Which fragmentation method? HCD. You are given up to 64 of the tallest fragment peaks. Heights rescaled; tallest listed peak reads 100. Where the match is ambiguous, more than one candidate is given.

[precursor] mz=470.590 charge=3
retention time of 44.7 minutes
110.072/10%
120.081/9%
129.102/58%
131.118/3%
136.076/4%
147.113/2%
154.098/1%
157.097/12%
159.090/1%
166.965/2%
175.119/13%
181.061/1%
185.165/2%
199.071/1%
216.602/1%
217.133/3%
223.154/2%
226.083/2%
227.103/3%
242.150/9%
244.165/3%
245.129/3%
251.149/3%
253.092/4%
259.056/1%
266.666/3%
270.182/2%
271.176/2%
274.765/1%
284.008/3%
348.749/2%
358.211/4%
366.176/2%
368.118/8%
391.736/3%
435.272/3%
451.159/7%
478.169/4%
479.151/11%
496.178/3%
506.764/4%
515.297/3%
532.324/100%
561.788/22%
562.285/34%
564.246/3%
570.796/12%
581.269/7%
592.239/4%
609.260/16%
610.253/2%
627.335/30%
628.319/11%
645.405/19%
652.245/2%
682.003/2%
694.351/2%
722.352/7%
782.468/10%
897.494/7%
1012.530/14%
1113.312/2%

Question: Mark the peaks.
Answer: y1+ +R (175.119), y3+ +FL (435.272), y4+ +P (532.324), y4++ (266.666), y5+ +I (645.405), y6+ +H (782.468), y6++ (391.736), y7+ +D (897.494), y8+ +D (1012.530), y8++ (506.764), y9++ +Q (570.796), y10++ +I (627.335), b2+ +GV (157.097), b3+ +I (270.182), b10++ (561.788), y2-NH3+ (271.176), y4-NH3+ (515.297), y9-NH3++ (562.285), a2+ (129.102), internal PF-CO (217.133), internal HI-CO (223.154), internal IQ (242.150), internal PF (245.129), internal HI (251.149), internal DH (253.092), internal IPF (358.211), internal DHI (366.176), internal DDH (368.118), internal QDDH (496.178), imm. H (110.072), imm. F (120.081)

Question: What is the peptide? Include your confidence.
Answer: GVIQDDHIPFLR [99%]

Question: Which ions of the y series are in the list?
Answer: y1, y3, y4, y5, y6, y7, y8, y9 and y10.